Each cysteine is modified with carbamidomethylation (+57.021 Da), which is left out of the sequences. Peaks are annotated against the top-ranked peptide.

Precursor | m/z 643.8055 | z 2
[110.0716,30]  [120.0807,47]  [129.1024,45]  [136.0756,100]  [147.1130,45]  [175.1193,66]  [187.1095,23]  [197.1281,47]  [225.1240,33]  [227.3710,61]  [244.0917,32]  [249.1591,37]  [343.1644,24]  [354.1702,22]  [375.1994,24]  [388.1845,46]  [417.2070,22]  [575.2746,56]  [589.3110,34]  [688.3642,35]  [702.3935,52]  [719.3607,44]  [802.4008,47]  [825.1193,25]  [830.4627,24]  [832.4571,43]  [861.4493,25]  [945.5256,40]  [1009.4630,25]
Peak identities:
y1: 175.1193
y3: 375.1994
y5: 575.2746
y6: 688.3642
y7: 802.4008
b2: 225.1240
b3: 354.1702
a2: 197.1281
Rank 1: [-17.0265]-QLEMNLAEAER
Match confidence: almost certain, 99%
Elemental formula: C53H87N15O20S | Theoretical neutral mass: 1285.5973 Da | Mass error: -0.6 ppm | Matched intensity: 29% | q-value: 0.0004 | Observed mass: 1285.596 Da | Stretches of unproven order: Q1-L2, A7-E8, A9-E10

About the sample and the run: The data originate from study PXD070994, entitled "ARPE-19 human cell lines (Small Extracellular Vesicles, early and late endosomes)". The sample is from Homo sapiens. Sample details: strain: ARPE-19; material: late endosomes; genotype: wild type. For digestion, trypsin was used. Spectra from Q Exactive HF.